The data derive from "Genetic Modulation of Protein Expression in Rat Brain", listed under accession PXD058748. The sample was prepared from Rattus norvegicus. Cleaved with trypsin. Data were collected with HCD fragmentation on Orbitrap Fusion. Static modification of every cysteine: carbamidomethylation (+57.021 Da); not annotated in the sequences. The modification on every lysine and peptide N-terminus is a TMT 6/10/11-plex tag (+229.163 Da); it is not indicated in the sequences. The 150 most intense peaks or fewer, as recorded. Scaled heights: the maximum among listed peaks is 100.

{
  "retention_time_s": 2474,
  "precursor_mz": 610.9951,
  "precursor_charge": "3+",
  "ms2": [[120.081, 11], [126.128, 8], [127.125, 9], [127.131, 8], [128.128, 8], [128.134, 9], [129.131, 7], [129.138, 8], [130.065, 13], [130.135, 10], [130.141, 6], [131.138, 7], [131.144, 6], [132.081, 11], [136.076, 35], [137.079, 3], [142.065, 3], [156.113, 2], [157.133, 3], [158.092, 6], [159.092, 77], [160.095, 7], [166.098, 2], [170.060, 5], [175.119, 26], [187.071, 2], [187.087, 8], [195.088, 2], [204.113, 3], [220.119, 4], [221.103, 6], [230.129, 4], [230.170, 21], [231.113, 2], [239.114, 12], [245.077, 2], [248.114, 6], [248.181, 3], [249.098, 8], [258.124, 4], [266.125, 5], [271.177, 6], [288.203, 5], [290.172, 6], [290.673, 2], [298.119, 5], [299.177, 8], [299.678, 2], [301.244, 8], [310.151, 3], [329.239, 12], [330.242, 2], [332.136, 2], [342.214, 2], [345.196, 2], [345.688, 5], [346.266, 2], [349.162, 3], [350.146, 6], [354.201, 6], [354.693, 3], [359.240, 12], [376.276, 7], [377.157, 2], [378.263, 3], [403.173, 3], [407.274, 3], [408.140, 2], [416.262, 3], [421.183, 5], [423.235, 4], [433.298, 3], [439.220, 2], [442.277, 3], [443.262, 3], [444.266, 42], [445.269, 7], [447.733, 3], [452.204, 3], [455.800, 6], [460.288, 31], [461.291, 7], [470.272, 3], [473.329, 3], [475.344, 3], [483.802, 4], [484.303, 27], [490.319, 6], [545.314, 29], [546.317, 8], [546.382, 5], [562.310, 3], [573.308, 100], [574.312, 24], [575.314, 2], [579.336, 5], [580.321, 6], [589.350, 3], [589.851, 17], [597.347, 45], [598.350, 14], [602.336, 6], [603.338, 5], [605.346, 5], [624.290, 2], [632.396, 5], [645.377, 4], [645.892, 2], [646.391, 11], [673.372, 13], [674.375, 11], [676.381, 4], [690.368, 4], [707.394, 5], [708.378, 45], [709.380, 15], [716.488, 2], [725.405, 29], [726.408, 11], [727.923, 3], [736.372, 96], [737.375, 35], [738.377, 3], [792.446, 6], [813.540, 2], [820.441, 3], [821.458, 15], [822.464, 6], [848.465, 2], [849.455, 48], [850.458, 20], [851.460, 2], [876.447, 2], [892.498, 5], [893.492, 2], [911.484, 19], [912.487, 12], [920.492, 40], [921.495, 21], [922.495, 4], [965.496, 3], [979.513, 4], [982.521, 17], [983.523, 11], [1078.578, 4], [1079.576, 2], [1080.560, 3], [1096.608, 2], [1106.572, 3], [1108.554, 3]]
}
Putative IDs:
- VDEYLAWQHTALR (confidence 0.99)
Mods: only the fixed ones; Mass error: +0.4 ppm; Explained intensity: 78%; Bond coverage: 12 of 12; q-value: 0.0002; Residues the ladder does not order: none
Fragment annotation:
126.13 tag reporter
127.13 tag reporter
127.13 tag reporter
128.13 tag reporter
128.13 tag reporter
129.13 tag reporter
129.14 tag reporter
130.14 tag reporter
130.14 tag reporter
131.14 tag reporter
131.14 tag reporter
136.08 imm(Y)
137.08 imm(Y) M+1
158.09 y1-NH3
159.09 imm(W)
160.10 imm(W) M+1
175.12 y1
221.10 internal HT-H2O
230.13 internal AW-CO
230.17 intact tag
239.11 internal HT
245.08 internal DE
258.12 internal AW
266.13 internal QH
271.18 y2-NH3
288.20 y2
290.17 y5-H2O^2+
290.67 y5-H2O^2+ M+1
299.18 y5^2+
299.68 y5^2+ M+1
301.24 a1
310.15 internal HTA
329.24 b1
330.24 b1 M+1
342.21 y3-NH3
354.20 y6-H2O^2+
354.69 y6-NH3^2+
359.24 y3
408.14 internal DEY
423.24 internal HTAL
442.28 y4-H2O
443.26 y4-NH3
444.27 b2
445.27 b2 M+1
447.73 y7-NH3^2+
452.20 internal WQH
460.29 y4
461.29 y4 M+1
545.31 a3
546.32 a3 M+1
573.31 b3
574.31 b3 M+1
575.31 b3 M+2
579.34 y5-H2O
580.32 y5-NH3
597.35 y5
598.35 y5 M+1
707.39 y6-H2O
708.38 y6-NH3
709.38 y6-NH3 M+1
725.41 y6
726.41 y6 M+1
736.37 b4
737.38 b4 M+1
738.38 b4 M+2
821.46 a5
822.46 a5 M+1
849.46 b5
850.46 b5 M+1
851.46 b5 M+2
892.50 a6
911.48 y7
912.49 y7 M+1
920.49 b6
921.50 b6 M+1
922.50 b6 M+2
965.50 y8-NH3
982.52 y8
983.52 y8 M+1
1078.58 y9-NH3
1079.58 y9-NH3 M+1
1106.57 b7